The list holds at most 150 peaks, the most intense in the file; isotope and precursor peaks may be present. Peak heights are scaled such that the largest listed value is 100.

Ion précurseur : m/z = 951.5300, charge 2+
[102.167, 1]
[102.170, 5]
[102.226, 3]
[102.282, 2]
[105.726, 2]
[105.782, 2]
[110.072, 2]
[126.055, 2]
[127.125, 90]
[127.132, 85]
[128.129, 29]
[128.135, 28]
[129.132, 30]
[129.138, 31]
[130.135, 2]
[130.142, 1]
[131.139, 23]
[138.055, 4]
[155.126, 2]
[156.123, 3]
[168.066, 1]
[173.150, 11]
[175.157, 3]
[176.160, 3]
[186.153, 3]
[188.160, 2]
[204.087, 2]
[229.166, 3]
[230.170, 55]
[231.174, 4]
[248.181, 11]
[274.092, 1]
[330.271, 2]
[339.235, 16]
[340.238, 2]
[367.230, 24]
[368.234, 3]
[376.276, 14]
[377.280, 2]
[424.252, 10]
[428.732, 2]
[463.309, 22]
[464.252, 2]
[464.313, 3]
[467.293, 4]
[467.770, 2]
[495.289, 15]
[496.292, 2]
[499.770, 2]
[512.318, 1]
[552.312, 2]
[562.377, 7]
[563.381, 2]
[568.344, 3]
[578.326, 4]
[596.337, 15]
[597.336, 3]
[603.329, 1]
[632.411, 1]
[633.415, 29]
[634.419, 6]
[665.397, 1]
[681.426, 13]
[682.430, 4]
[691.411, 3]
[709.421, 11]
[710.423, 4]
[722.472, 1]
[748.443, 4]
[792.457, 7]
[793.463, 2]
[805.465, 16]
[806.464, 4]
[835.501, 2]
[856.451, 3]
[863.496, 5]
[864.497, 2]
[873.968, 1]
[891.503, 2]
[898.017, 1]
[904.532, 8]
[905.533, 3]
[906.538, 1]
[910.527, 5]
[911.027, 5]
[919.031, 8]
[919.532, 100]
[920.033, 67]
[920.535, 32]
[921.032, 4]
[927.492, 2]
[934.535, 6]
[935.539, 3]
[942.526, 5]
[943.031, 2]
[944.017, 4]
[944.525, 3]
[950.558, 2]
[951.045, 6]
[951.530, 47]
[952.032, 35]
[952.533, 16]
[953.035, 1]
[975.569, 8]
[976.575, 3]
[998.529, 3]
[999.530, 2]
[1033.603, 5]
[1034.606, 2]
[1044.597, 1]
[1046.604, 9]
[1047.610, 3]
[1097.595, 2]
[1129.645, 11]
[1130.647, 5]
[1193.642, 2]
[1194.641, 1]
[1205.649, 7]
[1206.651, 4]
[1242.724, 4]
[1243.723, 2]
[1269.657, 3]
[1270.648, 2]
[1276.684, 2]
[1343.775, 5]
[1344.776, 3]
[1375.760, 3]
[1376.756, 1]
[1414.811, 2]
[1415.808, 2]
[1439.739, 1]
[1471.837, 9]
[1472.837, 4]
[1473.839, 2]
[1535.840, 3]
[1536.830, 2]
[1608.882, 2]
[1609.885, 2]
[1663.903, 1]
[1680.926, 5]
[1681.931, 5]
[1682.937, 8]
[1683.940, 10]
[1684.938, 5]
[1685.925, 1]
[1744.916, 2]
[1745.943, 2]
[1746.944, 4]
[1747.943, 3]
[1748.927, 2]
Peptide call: (tmt)-HGATIM(ox)AAVGDAVSK(tmt), 99%
Molecular formula: C76[13C]8H142N20[15N]2O25S; Share of listed intensity explained: 86%; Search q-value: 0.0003; From protein: Hemoglobin subunit alpha-B (LOC109201896, A0A669CYL7); Residues the ladder does not order: none
Peak labels:
110.072 → immonium H
127.125 → tag reporter
127.132 → tag reporter
128.129 → tag reporter
128.135 → tag reporter
129.132 → tag reporter
129.138 → tag reporter
130.135 → tag reporter
130.142 → tag reporter
131.139 → tag reporter
230.170 → intact tag
231.174 → intact tag isotope
339.235 → a1
340.238 → a1 isotope
367.230 → b1
368.234 → b1 isotope
376.276 → y1
377.280 → y1 isotope
424.252 → b2
463.309 → y2
464.252 → b7++
464.313 → y2 isotope
467.293 → a3
495.289 → b3
496.292 → b3 isotope
499.770 → b8++
562.377 → y3
563.381 → y3 isotope
568.344 → a4
578.326 → b4-H2O
596.337 → b4
597.336 → b4 isotope
633.415 → y4
634.419 → y4 isotope
681.426 → a5
682.430 → a5 isotope
691.411 → b5-H2O
709.421 → b5
710.423 → b5 isotope
748.443 → y5
792.457 → b6-CH4SO
793.463 → b6-CH4SO isotope
805.465 → y6
806.464 → y6 isotope
856.451 → b6
863.496 → b7-CH4SO
864.497 → b7-CH4SO isotope
904.532 → y7
905.533 → y7 isotope
906.538 → y7 2nd isotope
919.532 → precursor-CH4SO++
920.033 → precursor-CH4SO++ isotope
920.535 → precursor-CH4SO++ 2nd isotope
921.032 → precursor-CH4SO++ 3rd isotope
927.492 → b7
934.535 → b8-CH4SO
935.539 → b8-CH4SO isotope
942.526 → precursor-H2O++
943.031 → precursor-H2O++ isotope
951.530 → precursor++
952.032 → precursor++ isotope
952.533 → precursor++ 2nd isotope
953.035 → precursor++ 3rd isotope
975.569 → y8
976.575 → y8 isotope
998.529 → b8
999.530 → b8 isotope
1033.603 → b9-CH4SO
1034.606 → b9-CH4SO isotope
1046.604 → y9
1047.610 → y9 isotope
1097.595 → b9
1129.645 → y10-CH4SO
1130.647 → y10-CH4SO isotope
1193.642 → y10
1194.641 → y10 isotope
1205.649 → b11-CH4SO
1206.651 → b11-CH4SO isotope
1242.724 → y11-CH4SO
1243.723 → y11-CH4SO isotope
1269.657 → b11
1276.684 → b12-CH4SO
1343.775 → y12-CH4SO
1344.776 → y12-CH4SO isotope
1375.760 → b13-CH4SO
1376.756 → b13-CH4SO isotope
1414.811 → y13-CH4SO
1415.808 → y13-CH4SO isotope
1471.837 → y14-CH4SO
1472.837 → y14-CH4SO isotope
1473.839 → y14-CH4SO 2nd isotope
1535.840 → y14
1536.830 → y14 isotope

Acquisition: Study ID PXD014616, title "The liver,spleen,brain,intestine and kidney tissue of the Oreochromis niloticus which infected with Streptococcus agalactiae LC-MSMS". The sample was prepared from Oreochromis niloticus niloticus. Recorded for this sample: fraction: 5. Peptides were produced with trypsin as the protease. Data were collected with HCD fragmentation on Q Exactive.